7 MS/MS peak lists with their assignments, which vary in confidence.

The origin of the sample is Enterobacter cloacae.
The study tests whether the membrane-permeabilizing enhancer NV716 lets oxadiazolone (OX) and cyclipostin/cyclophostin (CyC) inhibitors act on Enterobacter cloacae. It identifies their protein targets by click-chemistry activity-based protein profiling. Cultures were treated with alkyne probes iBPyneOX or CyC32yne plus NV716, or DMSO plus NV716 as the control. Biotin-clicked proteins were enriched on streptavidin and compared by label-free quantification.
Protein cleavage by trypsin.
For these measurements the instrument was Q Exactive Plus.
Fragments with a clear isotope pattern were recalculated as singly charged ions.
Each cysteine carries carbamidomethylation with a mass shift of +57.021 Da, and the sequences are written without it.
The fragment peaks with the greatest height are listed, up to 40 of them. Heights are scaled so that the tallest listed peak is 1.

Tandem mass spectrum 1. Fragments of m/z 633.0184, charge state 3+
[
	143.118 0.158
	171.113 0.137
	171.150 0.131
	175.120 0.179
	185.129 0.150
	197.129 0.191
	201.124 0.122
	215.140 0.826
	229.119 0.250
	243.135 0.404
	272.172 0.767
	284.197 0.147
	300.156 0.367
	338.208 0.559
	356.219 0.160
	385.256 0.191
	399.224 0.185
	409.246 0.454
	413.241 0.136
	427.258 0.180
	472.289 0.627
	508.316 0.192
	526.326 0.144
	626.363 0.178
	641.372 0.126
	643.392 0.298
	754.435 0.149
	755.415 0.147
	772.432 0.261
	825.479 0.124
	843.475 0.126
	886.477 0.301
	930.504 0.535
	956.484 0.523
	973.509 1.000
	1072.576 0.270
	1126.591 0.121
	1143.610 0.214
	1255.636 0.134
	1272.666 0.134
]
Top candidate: none found
Precursor neutral mass: 1896.033 Da

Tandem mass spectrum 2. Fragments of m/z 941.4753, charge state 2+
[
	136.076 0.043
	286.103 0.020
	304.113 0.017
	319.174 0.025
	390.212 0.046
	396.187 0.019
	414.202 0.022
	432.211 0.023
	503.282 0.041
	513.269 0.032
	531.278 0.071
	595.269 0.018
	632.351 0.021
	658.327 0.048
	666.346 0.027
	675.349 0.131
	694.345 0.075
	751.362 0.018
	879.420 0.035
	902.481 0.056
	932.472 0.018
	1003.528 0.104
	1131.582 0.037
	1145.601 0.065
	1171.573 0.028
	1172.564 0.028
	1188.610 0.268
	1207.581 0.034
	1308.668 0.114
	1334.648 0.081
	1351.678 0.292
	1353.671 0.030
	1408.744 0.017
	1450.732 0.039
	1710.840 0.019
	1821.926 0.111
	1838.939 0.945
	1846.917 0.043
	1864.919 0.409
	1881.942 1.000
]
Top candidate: KSSEVYGQTNIGGK(carb)GGTR (prob. 40%)
Precursor neutral mass: 1880.936 Da
Fragment assignments: Imm-Y at 136.076; int(SSE-H2O) at 286.103; int(SSE) at 304.113; y(4) at 390.212; b(4)-H2O at 414.202; b(4) at 432.211; a(5) at 503.282; b(5)-H2O at 513.269; b(5) at 531.278; y(7)-NH3 at 658.327; a(6) at 666.346; y(7) at 675.349; b(6) at 694.345; b(7) at 751.362; b(8) at 879.420; y(9) at 902.481; precursor-H2O²⁺ at 932.472; y(10) at 1003.528; y(11) at 1131.582; y(12)-NH3 at 1171.573; y(12)-NH3+i at 1172.564; y(12) at 1188.610; b(11) at 1207.581; y(13)-NH3 at 1334.648; y(13) at 1351.678; y(14) at 1450.732; precursor at 1881.942

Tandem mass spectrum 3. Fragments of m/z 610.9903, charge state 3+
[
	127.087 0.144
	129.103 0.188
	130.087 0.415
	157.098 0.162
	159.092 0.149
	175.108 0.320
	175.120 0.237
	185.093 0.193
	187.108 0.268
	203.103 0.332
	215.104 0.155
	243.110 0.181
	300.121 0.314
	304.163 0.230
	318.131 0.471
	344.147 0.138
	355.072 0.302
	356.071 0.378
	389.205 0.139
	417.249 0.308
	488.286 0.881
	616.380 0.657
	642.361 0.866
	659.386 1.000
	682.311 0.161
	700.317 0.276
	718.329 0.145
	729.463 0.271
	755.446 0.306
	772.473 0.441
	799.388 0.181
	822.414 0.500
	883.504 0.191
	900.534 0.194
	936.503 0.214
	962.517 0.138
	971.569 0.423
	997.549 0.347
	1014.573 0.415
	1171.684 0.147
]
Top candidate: TTDVEATVNQIK(carb)ALER (prob. 90%)
Share of listed intensity explained: 66%
Precursor neutral mass: 1829.949 Da
Fragment assignments: a(2) at 175.108; y(1) at 175.120; b(2)-H2O at 185.093; int(DV-CO) at 187.108; b(2) at 203.103; int(DV) at 215.104; int(NQ) at 243.110; b(3)-H2O at 300.121; y(2) at 304.163; b(3) at 318.131; int(DVE) at 344.147; y(3) at 417.249; y(4) at 488.286; y(5)-NH3 at 642.361; y(5) at 659.386; b(7)-H2O at 700.317; b(7) at 718.329; y(6)-NH3 at 755.446; y(6) at 772.473; b(8)-H2O at 799.388; y(7)-NH3 at 883.504; y(7) at 900.534; y(8)-NH3 at 997.549; y(8) at 1014.573

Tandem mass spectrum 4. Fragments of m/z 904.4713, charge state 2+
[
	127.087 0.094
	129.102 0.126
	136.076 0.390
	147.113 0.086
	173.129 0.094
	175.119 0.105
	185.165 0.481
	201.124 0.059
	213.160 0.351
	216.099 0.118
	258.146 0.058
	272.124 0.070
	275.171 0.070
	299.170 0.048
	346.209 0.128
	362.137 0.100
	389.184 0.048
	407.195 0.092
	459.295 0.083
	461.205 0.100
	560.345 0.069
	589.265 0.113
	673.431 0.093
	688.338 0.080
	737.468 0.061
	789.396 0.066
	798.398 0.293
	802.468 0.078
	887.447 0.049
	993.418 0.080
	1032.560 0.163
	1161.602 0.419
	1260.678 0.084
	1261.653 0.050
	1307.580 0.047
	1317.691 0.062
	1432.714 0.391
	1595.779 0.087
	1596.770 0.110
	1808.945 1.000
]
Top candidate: VIYN(deam)GVEETELTLAQK (prob. 90%)
Share of listed intensity explained: 62%
Precursor neutral mass: 1806.928 Da
Fragment assignments: y(1)-H2O at 129.102; Imm-Y at 136.076; y(1) at 147.113; a(2) at 185.165; b(2) at 213.160; y(2)-NH3 at 258.146; int(N(deam)GV) at 272.124; y(2) at 275.171; y(3) at 346.209; y(4) at 459.295; y(5) at 560.345; y(6) at 673.431; y(14)-H2O²⁺ at 789.396; y(14)²⁺ at 798.398; y(7) at 802.468; y(9) at 1032.560; y(10) at 1161.602; y(11) at 1260.678; y(12) at 1317.691; y(13) at 1432.714; y(14) at 1595.779; y(14)+i at 1596.770

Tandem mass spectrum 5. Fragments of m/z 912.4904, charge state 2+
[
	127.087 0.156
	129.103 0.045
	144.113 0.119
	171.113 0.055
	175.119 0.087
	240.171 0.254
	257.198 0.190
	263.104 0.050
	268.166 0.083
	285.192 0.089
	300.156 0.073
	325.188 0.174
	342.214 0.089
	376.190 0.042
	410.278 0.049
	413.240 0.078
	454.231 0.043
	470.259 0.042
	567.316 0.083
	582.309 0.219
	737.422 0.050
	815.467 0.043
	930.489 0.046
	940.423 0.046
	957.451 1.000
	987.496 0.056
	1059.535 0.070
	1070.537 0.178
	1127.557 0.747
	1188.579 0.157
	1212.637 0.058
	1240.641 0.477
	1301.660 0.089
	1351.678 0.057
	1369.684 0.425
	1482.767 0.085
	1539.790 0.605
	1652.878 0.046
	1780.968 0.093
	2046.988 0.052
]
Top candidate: K(carb)IGLELGLPYDMLYR (prob. 80%); else (carb)-KIGLELGLPYDMLYR (prob. 10%)
The fragments leave the site open.
Precursor neutral mass: 1822.966 Da
Fragment assignments (top candidate): a(1) at 144.113; int(IG) at 171.113; y(1) at 175.119; a(2) at 257.198; b(2)-NH3 at 268.166; b(2) at 285.192; int(GLE) at 300.156; b(3)-NH3 at 325.188; b(3) at 342.214; int(IGLE) at 413.240; b(5)-NH3 at 567.316; y(4) at 582.309; b(7)-NH3 at 737.422; y(7)-NH3 at 940.423; y(7) at 957.451; y(8) at 1070.537; y(9) at 1127.557; y(10) at 1240.641; y(11)-H2O at 1351.678; y(11) at 1369.684; y(12) at 1482.767; y(13) at 1539.790; y(14) at 1652.878

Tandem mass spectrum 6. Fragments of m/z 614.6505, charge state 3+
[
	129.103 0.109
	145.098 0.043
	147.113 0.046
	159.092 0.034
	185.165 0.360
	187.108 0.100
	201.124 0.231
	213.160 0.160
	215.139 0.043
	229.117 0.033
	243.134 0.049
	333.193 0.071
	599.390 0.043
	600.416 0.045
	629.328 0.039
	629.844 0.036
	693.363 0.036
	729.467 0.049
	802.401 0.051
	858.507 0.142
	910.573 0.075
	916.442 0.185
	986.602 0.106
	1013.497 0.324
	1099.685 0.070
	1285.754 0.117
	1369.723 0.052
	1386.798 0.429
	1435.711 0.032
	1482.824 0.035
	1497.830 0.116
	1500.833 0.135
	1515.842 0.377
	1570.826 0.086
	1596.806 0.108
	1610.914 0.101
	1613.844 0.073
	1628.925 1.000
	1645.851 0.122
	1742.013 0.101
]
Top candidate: DLGK(carb)QGGVKPEEVEWK (prob. 40%)
Precursor neutral mass: 1840.930 Da
Fragment assignments: y(1)-H2O at 129.103; y(1) at 147.113; Imm-W at 159.092; a(2) at 201.124; b(2) at 229.117; y(2) at 333.193; y(11)²⁺ at 629.328; y(12)²⁺ at 693.363; y(7) at 916.442; y(14)-NH3 at 1596.806; y(14) at 1613.844

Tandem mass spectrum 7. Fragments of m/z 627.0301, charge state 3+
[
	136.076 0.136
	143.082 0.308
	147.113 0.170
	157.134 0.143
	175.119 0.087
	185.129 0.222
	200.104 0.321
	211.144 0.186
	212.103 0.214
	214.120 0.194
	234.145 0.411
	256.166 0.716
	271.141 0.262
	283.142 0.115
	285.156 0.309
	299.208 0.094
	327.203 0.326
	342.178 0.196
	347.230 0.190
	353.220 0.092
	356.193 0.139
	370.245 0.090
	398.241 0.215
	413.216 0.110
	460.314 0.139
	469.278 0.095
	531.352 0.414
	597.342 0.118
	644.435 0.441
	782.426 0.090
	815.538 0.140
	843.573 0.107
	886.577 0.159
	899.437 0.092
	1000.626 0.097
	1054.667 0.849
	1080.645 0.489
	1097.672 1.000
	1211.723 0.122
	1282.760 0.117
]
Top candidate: AAIAAAQANPNAK(carb)IALISK (prob. 90%)
Share of listed intensity explained: 78%
Precursor neutral mass: 1878.068 Da
Fragment assignments: b(2) at 143.082; y(1) at 147.113; int(AI-CO) at 157.134; int(AI) at 185.129; int(AQ) at 200.104; int(NP) at 212.103; int(AAA) at 214.120; y(2) at 234.145; b(3) at 256.166; int(AAQ) at 271.141; int(ANP) at 283.142; a(4) at 299.208; b(4) at 327.203; int(AAAQ) at 342.178; y(3) at 347.230; a(5) at 370.245; b(5) at 398.241; y(4) at 460.314; b(6) at 469.278; y(5) at 531.352; b(7) at 597.342; y(6) at 644.435; b(9) at 782.426; y(7) at 815.538; y(8) at 886.577; y(9) at 1000.626; y(10)-NH3 at 1080.645; y(10) at 1097.672; y(11) at 1211.723; y(12) at 1282.760